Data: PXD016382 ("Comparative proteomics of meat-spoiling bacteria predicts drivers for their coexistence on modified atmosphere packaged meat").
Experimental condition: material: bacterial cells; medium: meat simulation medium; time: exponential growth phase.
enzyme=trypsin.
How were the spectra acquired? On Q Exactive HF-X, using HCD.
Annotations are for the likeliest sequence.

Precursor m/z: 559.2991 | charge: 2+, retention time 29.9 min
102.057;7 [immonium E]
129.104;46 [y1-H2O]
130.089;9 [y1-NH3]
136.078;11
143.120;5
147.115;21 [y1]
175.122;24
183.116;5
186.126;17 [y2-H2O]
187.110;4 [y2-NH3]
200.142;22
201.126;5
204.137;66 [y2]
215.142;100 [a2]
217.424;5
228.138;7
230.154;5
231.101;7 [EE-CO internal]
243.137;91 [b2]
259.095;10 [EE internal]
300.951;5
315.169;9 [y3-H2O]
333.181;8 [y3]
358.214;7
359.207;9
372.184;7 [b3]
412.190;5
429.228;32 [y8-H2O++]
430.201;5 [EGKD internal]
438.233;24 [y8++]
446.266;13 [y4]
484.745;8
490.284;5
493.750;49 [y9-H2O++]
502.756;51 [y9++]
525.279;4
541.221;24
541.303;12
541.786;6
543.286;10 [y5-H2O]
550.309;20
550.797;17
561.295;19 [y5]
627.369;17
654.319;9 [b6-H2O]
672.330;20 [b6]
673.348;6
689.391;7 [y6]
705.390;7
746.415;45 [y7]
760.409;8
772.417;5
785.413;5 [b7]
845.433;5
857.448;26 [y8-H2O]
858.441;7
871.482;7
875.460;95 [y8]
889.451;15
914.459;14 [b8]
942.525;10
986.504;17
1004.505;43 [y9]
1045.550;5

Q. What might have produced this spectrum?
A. IEEGKDLEGK (high, 99%)

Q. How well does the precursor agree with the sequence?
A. A theoretical m/z of 559.2904 puts the error at +15.5 ppm.

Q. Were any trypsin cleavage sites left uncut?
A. After K5; 1 in total.

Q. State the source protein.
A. Class II fructose-bisphosphate aldolase (RAK27_14945, A0AAW9KCY8, Carnobacterium maltaromaticum), residues 247 to 256; number of other genes with the same peptide: 1.